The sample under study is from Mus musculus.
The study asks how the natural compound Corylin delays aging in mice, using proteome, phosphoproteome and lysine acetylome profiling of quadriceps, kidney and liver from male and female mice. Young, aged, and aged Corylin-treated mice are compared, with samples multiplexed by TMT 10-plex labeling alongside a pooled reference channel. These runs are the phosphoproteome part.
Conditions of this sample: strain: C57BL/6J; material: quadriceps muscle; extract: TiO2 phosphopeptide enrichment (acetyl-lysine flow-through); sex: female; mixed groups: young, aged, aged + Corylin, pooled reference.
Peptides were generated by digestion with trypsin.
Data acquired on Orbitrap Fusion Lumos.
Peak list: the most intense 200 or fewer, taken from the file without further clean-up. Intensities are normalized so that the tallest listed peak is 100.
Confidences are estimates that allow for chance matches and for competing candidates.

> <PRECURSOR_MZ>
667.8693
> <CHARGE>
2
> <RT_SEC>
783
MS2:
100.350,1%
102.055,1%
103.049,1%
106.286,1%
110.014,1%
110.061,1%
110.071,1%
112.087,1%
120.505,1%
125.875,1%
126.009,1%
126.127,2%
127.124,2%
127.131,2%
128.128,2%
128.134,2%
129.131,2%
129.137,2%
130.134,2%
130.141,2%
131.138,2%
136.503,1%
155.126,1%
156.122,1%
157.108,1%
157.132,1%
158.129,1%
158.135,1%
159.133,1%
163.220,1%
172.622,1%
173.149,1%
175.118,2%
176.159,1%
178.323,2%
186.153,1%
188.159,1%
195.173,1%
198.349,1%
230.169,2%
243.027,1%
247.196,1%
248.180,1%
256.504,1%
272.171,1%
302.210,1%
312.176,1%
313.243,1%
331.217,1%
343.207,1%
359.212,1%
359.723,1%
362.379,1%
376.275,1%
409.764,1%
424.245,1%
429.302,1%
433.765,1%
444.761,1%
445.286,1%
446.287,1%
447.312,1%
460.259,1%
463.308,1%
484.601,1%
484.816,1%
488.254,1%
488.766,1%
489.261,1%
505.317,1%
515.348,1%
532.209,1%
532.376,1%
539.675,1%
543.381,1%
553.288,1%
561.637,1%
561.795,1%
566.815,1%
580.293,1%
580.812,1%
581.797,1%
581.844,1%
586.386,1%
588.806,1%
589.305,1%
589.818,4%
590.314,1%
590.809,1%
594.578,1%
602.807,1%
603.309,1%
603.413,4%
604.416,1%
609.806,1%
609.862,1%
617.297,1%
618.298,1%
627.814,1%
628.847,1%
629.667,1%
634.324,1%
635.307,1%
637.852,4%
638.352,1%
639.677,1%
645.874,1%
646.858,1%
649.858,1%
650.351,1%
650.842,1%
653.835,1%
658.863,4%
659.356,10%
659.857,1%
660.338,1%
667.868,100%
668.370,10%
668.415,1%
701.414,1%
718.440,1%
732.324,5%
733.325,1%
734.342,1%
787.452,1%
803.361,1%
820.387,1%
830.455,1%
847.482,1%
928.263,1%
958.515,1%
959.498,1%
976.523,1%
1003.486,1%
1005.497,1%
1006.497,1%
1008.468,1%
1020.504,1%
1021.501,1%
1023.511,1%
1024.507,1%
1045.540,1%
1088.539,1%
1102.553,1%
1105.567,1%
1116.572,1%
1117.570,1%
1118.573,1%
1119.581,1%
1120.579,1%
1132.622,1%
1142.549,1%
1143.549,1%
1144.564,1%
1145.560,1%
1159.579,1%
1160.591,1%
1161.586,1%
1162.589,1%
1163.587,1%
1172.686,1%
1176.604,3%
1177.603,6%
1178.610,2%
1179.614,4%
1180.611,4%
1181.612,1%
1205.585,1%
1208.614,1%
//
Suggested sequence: [+229.1629]-EEEDAK[+229.1629]R - 99%
Modifications: a TMT 6/10/11-plex tag on the N-terminus and a TMT 6/10/11-plex tag on K6; Elemental formula: C50[13C]8H97N13[15N]2O20; Calculated mass: 1333.7243 Da; Backbone bonds with an ion: 6 of 6; Precursor neutral mass: 1333.724 Da; Residues the ladder does not order: none
Marked peaks:
102.06,imm. E
112.09,imm. R-NH3
126.13,tag reporter
127.12,tag reporter
127.13,tag reporter
128.13,tag reporter
128.13,tag reporter
129.13,tag reporter
129.14,tag reporter
130.13,tag reporter
130.14,tag reporter
131.14,tag reporter
157.11,y1-H2O
175.12,y1
230.17,intact tag
331.22,a1
359.21,b1
359.72,y4(2+)
424.25,y5(2+)
429.30,int. AK[+229.1629]
460.26,a2
488.25,b2
488.77,y6(2+)
489.26,b2 iso1
515.35,y2-NH3
532.38,y2
580.81,b6(2+)
586.39,y3-NH3
589.31,a3
603.41,y3
604.42,y3 iso1
617.30,b3
618.30,b3 iso1
658.86,parent-H2O(2+)
659.36,parent-NH3(2+)
659.86,parent-NH3(2+) iso1
667.87,parent(2+)
668.37,parent(2+) iso1
701.41,y4-NH3
718.44,y4
732.32,b4
733.33,b4 iso1
803.36,b5
830.46,y5-NH3
847.48,y5
958.52,y6-H2O
959.50,y6-NH3
976.52,y6